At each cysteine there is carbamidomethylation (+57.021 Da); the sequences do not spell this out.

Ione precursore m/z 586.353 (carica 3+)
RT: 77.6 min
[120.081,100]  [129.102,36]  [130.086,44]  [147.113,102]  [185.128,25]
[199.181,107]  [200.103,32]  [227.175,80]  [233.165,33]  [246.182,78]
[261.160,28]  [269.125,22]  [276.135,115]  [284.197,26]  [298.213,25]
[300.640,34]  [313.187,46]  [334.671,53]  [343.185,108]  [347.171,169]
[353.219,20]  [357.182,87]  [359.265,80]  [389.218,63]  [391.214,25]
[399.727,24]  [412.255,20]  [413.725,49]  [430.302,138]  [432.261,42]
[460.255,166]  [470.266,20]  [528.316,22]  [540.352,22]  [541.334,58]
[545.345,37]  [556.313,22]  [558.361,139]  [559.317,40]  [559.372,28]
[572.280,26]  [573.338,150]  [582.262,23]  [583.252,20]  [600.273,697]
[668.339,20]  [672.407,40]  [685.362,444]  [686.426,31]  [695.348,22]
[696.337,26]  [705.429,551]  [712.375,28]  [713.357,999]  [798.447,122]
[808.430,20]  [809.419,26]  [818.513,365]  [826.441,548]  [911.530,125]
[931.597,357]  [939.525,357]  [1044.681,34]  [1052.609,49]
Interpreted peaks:
713.357	b6
600.273	b5
705.429	y6
826.441	b7
685.362	a6
818.513	y7
931.597	y8
939.525	b8
347.171	int FQA
460.255	int IFQA
558.361	y5
430.302	y4
911.530	a8
798.447	a7
276.135	int FQ
199.181	int IL-CO
147.113	y1
120.081	immonium F
357.182	b6++
359.265	y3
227.175	int IL
246.182	y2
389.218	int IFQ
541.334	y5-NH3
413.725	b7++
1052.609	b9
313.187	int QAL
130.086	y1-NH3
129.102	y1-H2O
300.640	b5++
1044.681	y9
233.165	int IF-CO
200.103	int QA
261.160	int IF
572.280	a5
696.337	b6-NH3
809.419	b7-NH3
284.197	int ALV
185.128	int AL
582.262	b5-H2O
269.125	b2-NH3
695.348	b6-H2O
583.252	b5-NH3
412.255	int ANIL
353.219	y6++
470.266	b8++
808.430	b7-H2O
Ranked matches:
  EREANILLIFQALVK (prob. 90%)
Modifications: none; Monoisotopic mass: 1756.0247 Da; Observed mass: 1756.037 Da; Order not shown by the fragments: E1-N5

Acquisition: The digestion used trypsin. The fragmentation method was HCD, and the measurements were made on Orbitrap Exploris 480.